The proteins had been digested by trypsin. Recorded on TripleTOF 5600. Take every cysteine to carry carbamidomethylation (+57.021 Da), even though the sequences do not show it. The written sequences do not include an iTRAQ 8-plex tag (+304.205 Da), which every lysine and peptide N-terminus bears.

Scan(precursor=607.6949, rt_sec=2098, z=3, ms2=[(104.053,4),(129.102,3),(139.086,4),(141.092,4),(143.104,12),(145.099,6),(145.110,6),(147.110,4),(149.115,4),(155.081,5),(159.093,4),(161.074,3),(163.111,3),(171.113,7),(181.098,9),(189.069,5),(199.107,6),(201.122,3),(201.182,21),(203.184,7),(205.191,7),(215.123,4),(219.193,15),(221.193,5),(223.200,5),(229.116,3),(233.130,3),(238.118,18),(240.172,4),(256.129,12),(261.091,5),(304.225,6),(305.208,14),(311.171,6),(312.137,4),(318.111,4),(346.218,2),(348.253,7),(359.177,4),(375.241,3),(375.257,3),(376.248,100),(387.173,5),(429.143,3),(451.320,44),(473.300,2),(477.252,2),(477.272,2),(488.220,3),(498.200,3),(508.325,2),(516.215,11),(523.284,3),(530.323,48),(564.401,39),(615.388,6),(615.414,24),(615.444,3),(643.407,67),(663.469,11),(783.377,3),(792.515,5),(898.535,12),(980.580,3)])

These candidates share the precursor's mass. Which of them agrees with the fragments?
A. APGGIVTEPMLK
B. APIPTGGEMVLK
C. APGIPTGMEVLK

C (APGIPTGMEVLK).

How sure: firm
Fragment matches: 451.32 y1, 564.40 y2, 663.47 y3, 792.52 y4, 980.58 y6, 376.25 b1, 473.30 b2, 530.32 b3, 643.41 b4, 898.54 b7, 348.25 a1, 615.41 a4, 155.08 int PG, 161.07 int GM-CO, 171.11 int GI, 181.10 int PT-H2O, 189.07 int GM, 199.11 int PT, 201.12 int EV-CO, 229.12 int EV, 238.12 int PTG-H2O, 256.13 int PTG, 261.09 int ME, 318.11 int GME, 516.22 int PTGME, 523.28 int PGIPTG, 104.05 Imm-M